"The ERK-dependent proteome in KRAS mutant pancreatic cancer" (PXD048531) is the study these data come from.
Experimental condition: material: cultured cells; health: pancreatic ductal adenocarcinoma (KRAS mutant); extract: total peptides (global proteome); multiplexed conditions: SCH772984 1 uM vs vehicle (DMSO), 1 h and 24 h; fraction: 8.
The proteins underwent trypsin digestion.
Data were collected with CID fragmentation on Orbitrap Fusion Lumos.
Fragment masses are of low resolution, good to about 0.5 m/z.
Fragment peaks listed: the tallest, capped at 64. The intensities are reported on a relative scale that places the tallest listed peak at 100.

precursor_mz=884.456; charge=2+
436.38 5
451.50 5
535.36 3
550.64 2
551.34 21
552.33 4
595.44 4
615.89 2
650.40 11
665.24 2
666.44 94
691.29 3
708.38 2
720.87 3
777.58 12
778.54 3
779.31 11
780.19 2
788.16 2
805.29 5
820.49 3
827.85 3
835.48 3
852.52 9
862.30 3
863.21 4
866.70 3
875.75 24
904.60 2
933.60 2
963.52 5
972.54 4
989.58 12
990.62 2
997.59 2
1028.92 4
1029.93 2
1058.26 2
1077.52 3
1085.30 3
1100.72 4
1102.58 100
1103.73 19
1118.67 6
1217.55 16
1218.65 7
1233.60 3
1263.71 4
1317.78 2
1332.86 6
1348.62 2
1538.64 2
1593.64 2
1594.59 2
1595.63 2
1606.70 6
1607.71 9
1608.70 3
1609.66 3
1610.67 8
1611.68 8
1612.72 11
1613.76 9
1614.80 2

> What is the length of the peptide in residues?
10 residues long.

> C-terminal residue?
Lysine, symbol K.

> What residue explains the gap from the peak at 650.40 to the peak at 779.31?
The residue mass of glutamate (E) is 129.04, which matches the gap of 128.91.

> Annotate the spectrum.
| m/z | ion |
|---|---|
| 451.50 | y1+ +K[TMTpro] |
| 835.48 | y4+ +PWT |
| 989.58 | y6+ +PG |
| 1118.67 | y7+ +E |
| 1233.60 | y8+ +D |
| 650.40 | b3+ +[TMTpro]-DDD |
| 779.31 | b4+ +E |
| 933.60 | b6+ +PG |
| 1317.78 | b9+ +PWT |
| 972.54 | y6-NH3+ |
| 1100.72 | y7-H2O+ |
| 875.75 | prec-H2O++ |
| 780.19 | b4+ 13C |
| 990.62 | y6+ 13C |

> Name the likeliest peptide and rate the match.
- [TMTpro]-DDDEPGPWTK[TMTpro], probability 99%

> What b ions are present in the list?
b3, b4, b6 and b9.